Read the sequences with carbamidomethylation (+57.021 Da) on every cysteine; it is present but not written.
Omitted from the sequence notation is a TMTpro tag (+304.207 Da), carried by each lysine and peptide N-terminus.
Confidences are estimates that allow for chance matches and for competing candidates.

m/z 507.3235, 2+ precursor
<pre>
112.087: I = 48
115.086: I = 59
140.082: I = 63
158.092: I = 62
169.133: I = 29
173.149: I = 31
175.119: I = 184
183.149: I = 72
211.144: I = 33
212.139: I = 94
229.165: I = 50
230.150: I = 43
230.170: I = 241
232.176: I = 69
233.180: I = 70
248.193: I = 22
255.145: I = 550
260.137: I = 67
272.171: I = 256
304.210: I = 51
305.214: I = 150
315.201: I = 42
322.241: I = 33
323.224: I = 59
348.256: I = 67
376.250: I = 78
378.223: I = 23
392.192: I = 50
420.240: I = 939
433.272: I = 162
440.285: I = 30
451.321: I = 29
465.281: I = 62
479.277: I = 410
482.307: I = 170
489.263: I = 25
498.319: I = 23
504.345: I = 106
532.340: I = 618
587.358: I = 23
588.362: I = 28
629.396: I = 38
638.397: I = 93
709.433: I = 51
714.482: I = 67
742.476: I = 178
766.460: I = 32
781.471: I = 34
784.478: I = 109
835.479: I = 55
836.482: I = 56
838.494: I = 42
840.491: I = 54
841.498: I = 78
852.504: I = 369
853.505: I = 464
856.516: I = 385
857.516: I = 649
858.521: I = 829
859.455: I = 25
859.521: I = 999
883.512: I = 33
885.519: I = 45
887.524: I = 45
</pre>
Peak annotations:
175.119	y1 +R
272.171	y2 +P
482.307	y4 +PI
638.397	y6 +GV
376.250	b1 +A
433.272	b2 +G
532.340	b3 +V
629.396	b4 +P
742.476	b5 +I
158.092	y1-NH3
255.145	y2-NH3
465.281	y4-NH3
348.256	a1
504.345	a3
714.482	a5
498.319	precursor-H2O^2
112.087	R-NH3 immonium
305.214	tag ion
Hits:
1) AGVPIPR (0.99)
PTMs: only the fixed ones; Theoretical neutral mass: 1012.6354 Da; Share of listed intensity explained: 29%; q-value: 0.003; Protein match: Filamin-A (FLNA, P21333); Taxon: Homo sapiens

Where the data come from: Source organism: Homo sapiens. Proteolysis was carried out with trypsin. Instrument: Orbitrap Exploris 480; fragmentation: HCD.